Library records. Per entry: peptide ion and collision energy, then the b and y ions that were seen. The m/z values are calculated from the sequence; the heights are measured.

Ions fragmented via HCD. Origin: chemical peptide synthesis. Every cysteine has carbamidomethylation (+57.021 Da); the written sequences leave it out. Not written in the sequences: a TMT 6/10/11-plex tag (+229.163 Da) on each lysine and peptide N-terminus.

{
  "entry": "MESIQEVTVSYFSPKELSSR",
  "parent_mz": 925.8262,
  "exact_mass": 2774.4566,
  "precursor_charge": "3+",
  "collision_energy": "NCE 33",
  "msms": {"462.267": [50, "y(4)+"], "490.253": [50, "b(2)+"], "523.314": [100, "y(7)++"], "566.830": [50, "y(8)++"], "690.369": [100, "b(4)+"], "765.412": [50, "y(11)++"], "818.428": [50, "b(5)+"], "865.470": [50, "y(13)++"], "947.471": [100, "b(6)+"], "1045.620": [50, "y(7)+"], "1046.539": [50, "b(7)+"]}
}

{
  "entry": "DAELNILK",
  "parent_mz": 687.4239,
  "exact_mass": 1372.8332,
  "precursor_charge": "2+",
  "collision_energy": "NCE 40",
  "msms": {"345.197": [76, "b(1)+"], "376.276": [87, "y(1)+"], "416.234": [38, "b(2)+"], "489.360": [55, "y(2)+"], "545.277": [100, "b(3)+"], "602.444": [20, "y(3)+"], "658.361": [40, "b(4)+"], "716.487": [23, "y(4)+"], "772.404": [90, "b(5)+"], "829.571": [12, "y(5)+"], "885.488": [28, "b(6)+"], "958.613": [4, "y(6)+"], "998.572": [8, "b(7)+"], "1029.651": [8, "y(7)+"]}
}

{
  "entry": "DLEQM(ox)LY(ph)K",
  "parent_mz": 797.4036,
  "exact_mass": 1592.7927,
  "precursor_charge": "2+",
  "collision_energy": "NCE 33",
  "msms": {"345.197": [100, "b(1)+"], "376.276": [81, "y(1)+"], "458.281": [41, "b(2)+"], "587.324": [86, "b(3)+"], "619.305": [39, "y(2)+"], "715.382": [62, "b(4)+"], "732.389": [35, "y(3)+"], "862.418": [16, "b(5)+"], "879.425": [20, "y(4)+"], "975.502": [9, "b(6)+"], "1136.526": [7, "y(6)+"], "1218.531": [9, "b(7)+"], "1249.610": [11, "y(7)+"]}
}

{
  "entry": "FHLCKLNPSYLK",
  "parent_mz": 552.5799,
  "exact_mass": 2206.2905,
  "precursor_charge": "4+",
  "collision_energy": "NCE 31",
  "msms": {"245.184": [3, "y(2)++"], "257.652": [3, "b(2)++"], "314.194": [3, "b(3)++"], "326.715": [2, "y(3)++"], "376.276": [61, "y(1)+"], "377.239": [3, "b(1)+"], "382.228": [21, "b(5)+++"], "394.210": [8, "b(4)++"], "418.758": [19, "y(5)++"], "419.923": [22, "b(6)+++"], "457.937": [100, "b(7)+++"], "475.779": [1, "y(6)++"], "489.360": [53, "y(2)+"], "490.288": [14, "b(8)+++"], "514.298": [23, "b(2)+"], "519.299": [20, "b(9)+++"], "572.839": [10, "b(5)++"], "573.653": [2, "b(10)+++"], "627.382": [4, "b(3)+"], "629.381": [16, "b(6)++"], "652.423": [57, "y(3)+"], "686.402": [64, "b(7)++"], "710.950": [2, "y(8)++"], "734.929": [1, "b(8)++"], "739.455": [21, "y(4)+"], "778.445": [10, "b(9)++"], "790.965": [4, "y(9)++"], "836.508": [36, "y(5)+"], "859.976": [4, "b(10)++"], "950.551": [5, "y(6)+"]}
}

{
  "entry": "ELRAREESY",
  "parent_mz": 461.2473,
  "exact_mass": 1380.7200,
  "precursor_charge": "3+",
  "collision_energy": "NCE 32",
  "msms": {"182.081": [42, "y(1)+"], "269.113": [15, "y(2)+"], "314.703": [8, "b(3)++"], "359.213": [62, "b(1)+"], "472.297": [6, "b(2)+"], "492.793": [5, "b(6)++"], "512.265": [100, "y(8)++"], "557.314": [6, "b(7)++"], "754.337": [14, "y(6)+"]}
}

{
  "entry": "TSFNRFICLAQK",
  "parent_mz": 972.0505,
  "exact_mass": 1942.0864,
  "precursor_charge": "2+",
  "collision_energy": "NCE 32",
  "msms": {"331.218": [12, "b(1)+"], "376.276": [100, "y(1)+"], "418.250": [14, "b(2)+"], "504.334": [66, "y(2)+"], "575.371": [58, "y(3)+"], "628.326": [8, "b(8)++"], "679.361": [10, "b(4)+"], "684.868": [11, "b(9)++"], "688.456": [24, "y(4)+"], "720.387": [14, "b(10)++"], "763.429": [18, "y(10)++"], "784.416": [45, "b(11)++"], "806.945": [10, "y(11)++"], "835.462": [33, "b(5)+"], "848.486": [74, "y(5)+"], "961.570": [25, "y(6)+"], "982.531": [12, "b(6)+"], "1095.615": [34, "b(7)+"], "1108.639": [47, "y(7)+"], "1255.646": [13, "b(8)+"], "1368.730": [25, "b(9)+"], "1439.767": [51, "b(10)+"], "1567.825": [69, "b(11)+"], "1612.883": [15, "y(11)+"]}
}

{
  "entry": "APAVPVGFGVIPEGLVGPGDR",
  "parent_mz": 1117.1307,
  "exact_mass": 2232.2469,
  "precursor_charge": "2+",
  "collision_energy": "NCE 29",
  "msms": {"175.119": [8, "y(1)+"], "301.207": [45, "b(1)+"], "398.260": [2, "b(2)+"], "444.220": [3, "y(4)+"], "469.297": [24, "b(3)+"], "501.242": [7, "y(5)+"], "568.366": [81, "b(4)+"], "600.310": [2, "y(6)+"], "665.418": [2, "b(5)+"], "764.487": [6, "b(6)+"], "770.416": [11, "y(8)+"], "821.508": [3, "b(7)+"], "833.452": [9, "y(17)++"], "882.986": [2, "y(18)++"], "967.031": [11, "y(20)++"], "968.577": [4, "b(8)+"], "996.511": [30, "y(10)+"], "1025.598": [2, "b(9)+"], "1109.595": [9, "y(11)+"], "1124.667": [7, "b(10)+"], "1208.663": [2, "y(12)+"], "1237.751": [16, "b(11)+"], "1265.685": [11, "y(13)+"], "1412.753": [5, "y(14)+"], "1463.846": [4, "b(13)+"], "1469.775": [14, "y(15)+"], "1568.843": [4, "y(16)+"], "1633.952": [1, "b(15)+"], "1665.896": [100, "y(17)+"], "1733.020": [3, "b(16)+"], "1764.964": [5, "y(18)+"], "1790.041": [1, "b(17)+"], "1836.001": [2, "y(19)+"], "1933.054": [29, "y(20)+"]}
}

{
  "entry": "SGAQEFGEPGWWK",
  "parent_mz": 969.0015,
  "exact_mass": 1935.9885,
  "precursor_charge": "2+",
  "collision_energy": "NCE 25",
  "msms": {"317.202": [11, "b(1)+"], "374.224": [5, "b(2)+"], "376.276": [39, "y(1)+"], "445.261": [14, "b(3)+"], "562.355": [33, "y(2)+"], "573.319": [16, "b(4)+"], "702.362": [30, "b(5)+"], "748.434": [6, "y(3)+"], "805.456": [3, "y(4)+"], "849.430": [21, "b(6)+"], "902.509": [100, "y(5)+"], "906.452": [9, "b(7)+"], "1031.551": [4, "y(6)+"], "1035.495": [79, "b(8)+"], "1088.573": [17, "y(7)+"], "1132.547": [1, "b(9)+"], "1189.569": [5, "b(10)+"], "1235.641": [13, "y(8)+"], "1364.684": [5, "y(9)+"], "1375.648": [10, "b(11)+"], "1492.742": [3, "y(10)+"], "1561.727": [6, "b(12)+"], "1563.779": [2, "y(11)+"], "1620.801": [2, "y(12)+"]}
}

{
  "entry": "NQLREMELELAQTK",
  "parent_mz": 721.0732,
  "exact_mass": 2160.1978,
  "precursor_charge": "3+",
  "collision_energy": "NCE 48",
  "msms": {"344.213": [55, "b(1)+"], "371.232": [23, "b(4)++"], "376.276": [100, "y(1)+"], "435.753": [16, "b(5)++"], "472.272": [89, "b(2)+"], "477.323": [66, "y(2)+"], "501.274": [9, "b(6)++"], "565.795": [60, "b(7)++"], "585.356": [40, "b(3)+"], "605.382": [20, "y(3)+"], "622.337": [18, "b(8)++"], "676.419": [22, "y(4)+"], "686.858": [40, "b(9)++"], "741.457": [4, "b(4)+"], "743.400": [6, "b(10)++"], "778.919": [2, "b(11)++"], "789.503": [7, "y(5)+"], "870.500": [4, "b(5)+"], "1001.540": [4, "b(6)+"], "1130.583": [10, "b(7)+"], "1243.667": [3, "b(8)+"], "1372.709": [11, "b(9)+"]}
}

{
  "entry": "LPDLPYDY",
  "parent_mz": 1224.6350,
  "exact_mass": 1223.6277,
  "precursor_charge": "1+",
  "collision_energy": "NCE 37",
  "msms": {"297.108": [2, "y(2)+"], "343.254": [46, "b(1)+"], "440.307": [2, "b(2)+"], "460.171": [2, "y(3)+"], "555.334": [100, "b(3)+"], "557.224": [11, "y(4)+"], "668.418": [9, "b(4)+"], "670.308": [1, "y(5)+"], "765.471": [1, "b(5)+"], "1043.561": [2, "b(7)+"]}
}

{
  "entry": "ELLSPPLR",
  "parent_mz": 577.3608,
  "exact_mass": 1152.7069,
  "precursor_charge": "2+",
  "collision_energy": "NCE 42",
  "msms": {"175.119": [100, "y(1)+"], "288.203": [2, "y(2)+"], "359.213": [65, "b(1)+"], "385.256": [6, "y(3)+"], "472.297": [55, "b(2)+"], "482.309": [33, "y(4)+"], "569.341": [14, "y(5)+"], "585.381": [42, "b(3)+"], "672.413": [59, "b(4)+"], "682.425": [10, "y(6)+"], "769.466": [2, "b(5)+"], "795.509": [18, "y(7)+"]}
}

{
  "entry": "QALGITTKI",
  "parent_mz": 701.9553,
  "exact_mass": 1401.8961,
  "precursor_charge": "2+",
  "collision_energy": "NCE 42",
  "msms": {"358.229": [100, "b(1)+"], "429.266": [84, "b(2)+"], "489.360": [25, "y(2)+"], "542.350": [42, "b(3)+"], "590.407": [26, "y(3)+"], "599.371": [62, "b(4)+"], "636.408": [6, "b(8)++"], "691.455": [37, "y(4)+"], "712.456": [30, "b(5)+"], "804.539": [7, "y(5)+"], "813.503": [12, "b(6)+"], "861.561": [30, "y(6)+"], "914.551": [7, "b(7)+"], "974.645": [11, "y(7)+"], "1045.682": [13, "y(8)+"]}
}